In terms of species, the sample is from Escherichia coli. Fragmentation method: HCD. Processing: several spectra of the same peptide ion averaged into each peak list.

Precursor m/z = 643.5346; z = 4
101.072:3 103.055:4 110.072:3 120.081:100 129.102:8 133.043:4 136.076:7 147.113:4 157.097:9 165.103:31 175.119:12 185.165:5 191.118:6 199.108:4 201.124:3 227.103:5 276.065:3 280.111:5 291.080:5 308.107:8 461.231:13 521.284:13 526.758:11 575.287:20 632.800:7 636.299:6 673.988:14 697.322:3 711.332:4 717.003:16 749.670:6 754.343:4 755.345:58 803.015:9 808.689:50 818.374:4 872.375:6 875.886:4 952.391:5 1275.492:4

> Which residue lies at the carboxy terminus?
Arginine, written R.

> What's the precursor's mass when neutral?
The m/z less the proton mass (1.00728), all multiplied by 4, is 2570.109 Da.

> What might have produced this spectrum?
1. FC(cam)DELRDQNEDIDREDFAQR 99%

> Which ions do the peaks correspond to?
y1	175.119
y4	521.284
y7²⁺	461.231
y9²⁺	575.287
y10²⁺	632.800
y11²⁺	697.322
y12²⁺	754.343
y13²⁺	818.374
y14²⁺	875.886
y16³⁺	673.988
y17³⁺	717.003
y18³⁺	755.345
y19³⁺	808.689
b2	308.107
a2	280.111
int(C(cam)D)	276.065
imm Q	101.072
imm F	120.081
imm C(cam)	133.043

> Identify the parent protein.
Recombination-associated protein RdgC (rdgC, P36767), residues 255 to 274.